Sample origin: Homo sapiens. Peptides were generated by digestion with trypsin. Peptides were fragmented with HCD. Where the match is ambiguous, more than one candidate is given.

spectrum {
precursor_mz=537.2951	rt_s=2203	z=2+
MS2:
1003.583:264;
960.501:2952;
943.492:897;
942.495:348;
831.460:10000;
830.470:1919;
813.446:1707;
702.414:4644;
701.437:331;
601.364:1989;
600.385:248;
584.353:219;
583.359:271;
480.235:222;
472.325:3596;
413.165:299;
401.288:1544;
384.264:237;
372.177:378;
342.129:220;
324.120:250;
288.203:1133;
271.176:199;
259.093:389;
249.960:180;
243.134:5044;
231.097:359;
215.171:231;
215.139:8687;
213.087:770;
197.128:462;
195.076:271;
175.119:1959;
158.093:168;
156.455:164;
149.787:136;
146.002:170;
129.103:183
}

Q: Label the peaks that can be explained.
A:
m/z 175.119: y1
m/z 288.203: y2
m/z 401.288: y3
m/z 472.325: y4
m/z 601.364: y5
m/z 702.414: y6
m/z 831.460: y7
m/z 960.501: y8
m/z 243.134: b2
m/z 372.177: b3
m/z 158.093: y1-NH3
m/z 271.176: y2-NH3
m/z 384.264: y3-NH3
m/z 813.446: y7-H2O
m/z 942.495: y8-H2O
m/z 215.139: a2
m/z 213.087: internal ET-H2O
m/z 231.097: internal ET
m/z 259.093: internal EE

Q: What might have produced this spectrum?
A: LEETQ[Deamidated]ALLR - very strong, 99%

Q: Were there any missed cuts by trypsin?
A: Zero.

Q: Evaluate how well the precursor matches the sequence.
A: The m/z calculates to 537.2955, so the error is -0.7 ppm.